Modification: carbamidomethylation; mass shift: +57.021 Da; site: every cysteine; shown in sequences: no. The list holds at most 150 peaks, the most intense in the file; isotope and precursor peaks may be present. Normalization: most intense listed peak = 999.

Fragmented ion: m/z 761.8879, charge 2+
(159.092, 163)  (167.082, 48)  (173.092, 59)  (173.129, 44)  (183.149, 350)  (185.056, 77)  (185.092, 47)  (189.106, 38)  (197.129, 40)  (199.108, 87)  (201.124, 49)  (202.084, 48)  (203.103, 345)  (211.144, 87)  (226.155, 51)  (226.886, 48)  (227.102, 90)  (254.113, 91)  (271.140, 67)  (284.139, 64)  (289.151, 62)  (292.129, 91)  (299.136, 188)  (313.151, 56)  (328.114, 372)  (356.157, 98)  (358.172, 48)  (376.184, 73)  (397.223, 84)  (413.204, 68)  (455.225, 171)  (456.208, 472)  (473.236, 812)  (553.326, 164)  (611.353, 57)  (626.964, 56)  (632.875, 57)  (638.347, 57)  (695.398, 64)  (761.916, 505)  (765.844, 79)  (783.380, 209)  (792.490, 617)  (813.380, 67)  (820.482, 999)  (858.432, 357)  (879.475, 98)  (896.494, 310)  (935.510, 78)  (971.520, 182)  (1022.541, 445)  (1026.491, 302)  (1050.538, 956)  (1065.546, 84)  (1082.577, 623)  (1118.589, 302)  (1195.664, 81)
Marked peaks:
* 1050.538 = b(9)+
* 473.236 = y(5)+
* 1082.577 = y(10)+
* 456.208 = y(5)-NH3+
* 1022.541 = a(9)+
* 328.114 = b(3)+
* 183.149 = internal-PI-CO
* 896.494 = y(9)+
* 783.380 = b(6)+
* 299.136 = internal-PSN
* 455.225 = y(5)-H2O+
* 553.326 = internal-PIWR
* 159.092 = Imm-W
* 879.475 = y(9)-NH3+
* 356.157 = internal-PSNG
* 211.144 = internal-PI
* 397.223 = internal-PIW
* 1065.546 = y(10)-NH3+
* 1195.664 = y(11)+
* 376.184 = y(4)+
* 271.140 = y(3)-H2O+
* 289.151 = y(3)+
* 638.347 = y(12)-NH3++
* 202.084 = internal-SN
* 358.172 = y(4)-H2O+
* 167.082 = internal-PS-H2O
* 185.092 = internal-PS
Suggested sequence: DDPIWRGPLPSNGV
Chance of being right: 0.99
Close rivals: none found
Modifications: none; Chemical formula: C68H103N19O21; Theoretical neutral mass: 1521.7576 Da; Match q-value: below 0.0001; From protein: Cytoplasmic FMR1-interacting protein 1 (Cyfip1, Q7TMB8)

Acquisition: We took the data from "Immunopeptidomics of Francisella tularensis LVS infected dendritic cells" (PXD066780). Protease: none. Tandem mass spectra were obtained on Q Exactive.